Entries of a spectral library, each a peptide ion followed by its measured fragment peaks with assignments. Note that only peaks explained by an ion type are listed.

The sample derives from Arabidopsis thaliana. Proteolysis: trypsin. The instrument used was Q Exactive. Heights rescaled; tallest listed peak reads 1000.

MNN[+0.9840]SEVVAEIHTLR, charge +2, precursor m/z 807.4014
[938.537, 1000] [y8]
[839.468, 915] [y7]
[1037.604, 504] [y9]
[1166.645, 408] [y10]
[1368.702, 355] [y12]
[768.433, 266] [y6]
[526.307, 259] [y4]
[1253.680, 229] [y11]
[639.391, 210] [y5]
[246.089, 164] [b2]
[798.396, 150] [parent-18^2]
[684.856, 133] [y12^2]
[627.346, 109] [y11^2]
[741.877, 109] [y13^2]
[389.249, 90] [y3]
[175.118, 65] [y1]
[658.240, 64] [b6-18]
[559.175, 55] [b5-18]
[332.106, 47] [internal N[+0.9840]SE]
[288.199, 44] [y2]
[431.173, 40] [internal N[+0.9840]SEV]
[648.262, 37] [a6]
[659.229, 36] [b6-17]
[676.263, 33] [b6]
[446.151, 27] [internal NN[+0.9840]SE]
[1148.626, 23] [y10-18]
[314.095, 22] [internal N[+0.9840]SE-18]
Probability: 99%

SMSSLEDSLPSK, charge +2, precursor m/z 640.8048
[1062.526, 1000] [y10]
[331.196, 786] [y3]
[191.085, 675] [a2]
[775.382, 512] [y7]
[219.079, 342] [b2]
[975.494, 298] [y9]
[888.462, 267] [y8]
[646.338, 189] [y6]
[147.112, 158] [y1]
[531.314, 130] [y5]
[306.111, 101] [b3]
[375.132, 85] [b4-18]
[234.144, 77] [y2]
[313.186, 66] [y3-18]
[757.370, 61] [y7-18]
[1044.516, 61] [y10-18]
[288.100, 57] [b3-18]
[201.123, 43] [internal SL]
[175.070, 42] [internal SS]
[588.280, 39] [y11-18^2]
[444.279, 36] [y4]
Probability: 99%